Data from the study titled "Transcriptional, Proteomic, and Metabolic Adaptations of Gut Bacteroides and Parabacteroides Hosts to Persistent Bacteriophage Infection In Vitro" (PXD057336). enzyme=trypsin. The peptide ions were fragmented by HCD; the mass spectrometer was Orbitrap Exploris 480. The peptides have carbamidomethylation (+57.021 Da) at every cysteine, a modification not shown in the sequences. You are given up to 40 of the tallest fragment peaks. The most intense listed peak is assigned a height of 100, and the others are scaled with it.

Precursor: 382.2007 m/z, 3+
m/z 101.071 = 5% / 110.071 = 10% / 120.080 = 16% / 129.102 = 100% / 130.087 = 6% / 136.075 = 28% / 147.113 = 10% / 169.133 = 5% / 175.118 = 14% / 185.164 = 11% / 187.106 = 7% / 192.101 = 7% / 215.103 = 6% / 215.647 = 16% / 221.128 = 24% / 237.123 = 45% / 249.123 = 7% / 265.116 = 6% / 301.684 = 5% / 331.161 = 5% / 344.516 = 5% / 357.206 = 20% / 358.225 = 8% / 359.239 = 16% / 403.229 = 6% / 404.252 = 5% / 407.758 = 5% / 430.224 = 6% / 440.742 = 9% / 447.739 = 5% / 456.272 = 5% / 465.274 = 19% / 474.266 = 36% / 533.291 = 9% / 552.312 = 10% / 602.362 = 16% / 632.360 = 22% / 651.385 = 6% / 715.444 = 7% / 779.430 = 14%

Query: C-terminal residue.
Lysine (K)

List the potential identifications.
TYTFVEKEK (0.99)

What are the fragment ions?
mz,ion
120.080,F immonium
129.102,y1-H2O
130.087,y1-NH3
136.075,Y immonium
147.113,y1
237.123,a2
265.116,b2
404.252,y3
440.742,y7(2+)
533.291,y4
632.360,y5
779.430,y6
Further peaks fit a co-eluting peptide: SKDVLKDALR [z=3] - y1 175.118, b3 331.161, y3 359.239, y4 474.266, y5 602.362, y6 715.444